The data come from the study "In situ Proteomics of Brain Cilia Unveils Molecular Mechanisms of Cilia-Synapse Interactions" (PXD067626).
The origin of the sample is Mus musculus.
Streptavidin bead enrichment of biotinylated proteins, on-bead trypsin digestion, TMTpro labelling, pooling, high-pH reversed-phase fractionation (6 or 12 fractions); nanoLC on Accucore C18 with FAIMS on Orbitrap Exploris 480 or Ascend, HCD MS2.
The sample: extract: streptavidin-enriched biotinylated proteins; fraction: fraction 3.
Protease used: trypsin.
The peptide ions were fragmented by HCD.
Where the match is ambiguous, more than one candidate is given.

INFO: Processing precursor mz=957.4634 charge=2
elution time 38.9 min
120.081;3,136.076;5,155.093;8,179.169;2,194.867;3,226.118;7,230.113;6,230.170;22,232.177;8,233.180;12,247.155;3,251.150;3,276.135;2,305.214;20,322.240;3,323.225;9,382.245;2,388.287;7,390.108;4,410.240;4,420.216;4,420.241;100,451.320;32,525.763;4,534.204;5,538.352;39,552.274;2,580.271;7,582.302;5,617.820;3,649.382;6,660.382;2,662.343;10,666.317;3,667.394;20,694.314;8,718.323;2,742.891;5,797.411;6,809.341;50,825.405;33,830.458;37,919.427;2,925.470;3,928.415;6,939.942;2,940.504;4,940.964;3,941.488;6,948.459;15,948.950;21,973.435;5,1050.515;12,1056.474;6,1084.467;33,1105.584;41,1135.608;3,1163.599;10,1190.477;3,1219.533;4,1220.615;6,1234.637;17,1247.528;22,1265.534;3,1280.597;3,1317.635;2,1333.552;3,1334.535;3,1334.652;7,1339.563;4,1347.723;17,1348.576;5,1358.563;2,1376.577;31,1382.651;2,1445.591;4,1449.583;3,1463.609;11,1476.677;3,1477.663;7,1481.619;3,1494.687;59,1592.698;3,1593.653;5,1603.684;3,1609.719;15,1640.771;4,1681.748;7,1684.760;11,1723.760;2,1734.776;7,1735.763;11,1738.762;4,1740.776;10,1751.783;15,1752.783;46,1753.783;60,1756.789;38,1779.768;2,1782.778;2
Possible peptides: {"(tmtpro)-N(deam)C(cam)NDFQYESK(tmtpro)": "secure, 99%"}
Molecular formula: C70[13C]14H126N16[15N]4O28S | Theoretical neutral mass: 1912.9122 Da | Backbone bonds with an ion: 8 of 9 | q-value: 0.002 | Protein match: 14-3-3 protein eta (Ywhah, P68510) | Location: 111-120 | Observed mass: 1912.912 Da | Stretches of unproven order: F5-Q6
Marked peaks: 451.320 -> y1 | 538.352 -> y2 | 667.394 -> y3 | 830.458 -> y4 | 1105.584 -> y6 | 1220.615 -> y7 | 1334.652 -> y8 | 1494.687 -> y9 | 420.241 -> b1 | 580.271 -> b2 | 694.314 -> b3 | 809.341 -> b4 | 1084.467 -> b6 | 1247.528 -> b7 | 1376.577 -> b8 | 1463.609 -> b9 | 649.382 -> y3-H2O | 940.504 -> y5-H2O | 941.488 -> y5-NH3 | 1317.635 -> y8-NH3 | 1476.677 -> y9-H2O | 1477.663 -> y9-NH3 | 1358.563 -> b8-H2O | 1445.591 -> b9-H2O | 552.274 -> a2 | 666.317 -> a3 | 1056.474 -> a6 | 1219.533 -> a7 | 1348.576 -> a8 | 948.459 -> p-H2O++ | 948.950 -> p-NH3++ | 276.135 -> int FQ | 390.108 -> int C(cam)ND | 120.081 -> imm F | 136.076 -> imm Y | 305.214 -> tag ion